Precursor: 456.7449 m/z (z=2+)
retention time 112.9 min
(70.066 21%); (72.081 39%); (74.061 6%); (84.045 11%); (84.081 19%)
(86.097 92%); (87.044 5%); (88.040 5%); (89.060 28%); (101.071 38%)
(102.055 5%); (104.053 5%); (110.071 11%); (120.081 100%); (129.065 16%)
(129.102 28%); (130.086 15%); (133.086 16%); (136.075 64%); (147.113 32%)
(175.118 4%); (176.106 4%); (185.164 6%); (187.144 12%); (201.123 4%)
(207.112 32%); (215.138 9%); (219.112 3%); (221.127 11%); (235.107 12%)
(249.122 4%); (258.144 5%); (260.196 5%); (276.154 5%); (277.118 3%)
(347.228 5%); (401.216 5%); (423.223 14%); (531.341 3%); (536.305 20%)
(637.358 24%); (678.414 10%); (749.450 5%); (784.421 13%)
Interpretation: GAFTLFEK, 99%
Modifications: none
Error: -0.0 ppm
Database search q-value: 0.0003
Order not shown by the fragments: G1-A2
Explained peaks: 74.061 imm(T) | 84.045 imm(E-H2O) | 84.081 imm(K-NH3) | 86.097 imm(L/I) | 101.071 a2 | 102.055 imm(E) | 120.081 imm(F) | 129.065 b2 | 129.102 y1-H2O | 130.086 y1-NH3 | 147.113 y1 | 187.144 internal TL-CO | 215.138 internal TL | 219.112 internal AF | 221.127 internal FT-CO | 249.122 internal FT | 258.144 y2-H2O | 276.154 y2 | 277.118 internal FE | 423.223 y3 | 536.305 y4 | 637.358 y5 | 784.421 y6

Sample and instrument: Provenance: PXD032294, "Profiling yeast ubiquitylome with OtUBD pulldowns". Organism of origin: Saccharomyces cerevisiae. Conditions of this sample: material: whole cell lysate, affinity pulldown eluate; medium: YPD; time: mid-exponential phase. The protein sample was treated with trypsin for digestion. The instrument used was Q Exactive.